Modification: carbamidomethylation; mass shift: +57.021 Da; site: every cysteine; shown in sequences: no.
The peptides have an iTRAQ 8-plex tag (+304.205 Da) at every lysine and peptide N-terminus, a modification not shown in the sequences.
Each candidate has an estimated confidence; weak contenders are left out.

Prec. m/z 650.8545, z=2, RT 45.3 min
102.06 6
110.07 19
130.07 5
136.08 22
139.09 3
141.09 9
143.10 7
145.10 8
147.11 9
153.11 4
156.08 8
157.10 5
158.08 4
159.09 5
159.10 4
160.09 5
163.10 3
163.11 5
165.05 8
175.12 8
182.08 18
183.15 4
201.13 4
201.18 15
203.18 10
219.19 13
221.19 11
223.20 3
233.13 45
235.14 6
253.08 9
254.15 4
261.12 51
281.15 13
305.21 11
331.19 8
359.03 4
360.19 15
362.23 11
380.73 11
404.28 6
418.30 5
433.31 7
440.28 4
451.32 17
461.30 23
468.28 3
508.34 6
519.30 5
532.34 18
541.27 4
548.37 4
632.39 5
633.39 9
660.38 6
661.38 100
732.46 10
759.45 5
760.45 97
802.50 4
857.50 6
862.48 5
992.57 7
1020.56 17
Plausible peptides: {"GVAEVPYVY": "99%"}
Modifications: only the fixed ones | Calculated monoisotopic mass: 1299.7018 Da | Precursor mass error: -5.6 ppm | Matched intensity: 61% | Cleavages seen: 8 of 8 | Specificity: one end was not made by the enzyme | Residues whose order the peaks leave open: none
What each peak is: 182.08 is y1 +Y, 281.15 is y2 +V, 541.27 is y4 +PY, 362.23 is b1 +G, 461.30 is b2 +V, 532.34 is b3 +A, 661.38 is b4 +E, 760.45 is b5 +V, 857.50 is b6 +P, 1020.56 is b7 +Y, 433.31 is a2, 633.39 is a4, 992.57 is a7, 233.13 is PY-28 internal, 261.12 is PY internal, 360.19 is VPY internal, 102.06 is immonium E, 136.08 is immonium Y, 305.21 is cleaved tag

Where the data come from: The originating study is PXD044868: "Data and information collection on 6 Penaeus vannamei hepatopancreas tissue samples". The sample comes from Penaeus vannamei. The sample: material: hepatopancreas; treatment: white spot syndrome virus infection; time: 12 h post infection. Digestion enzyme: trypsin. Mass spectrometer: Q Exactive HF.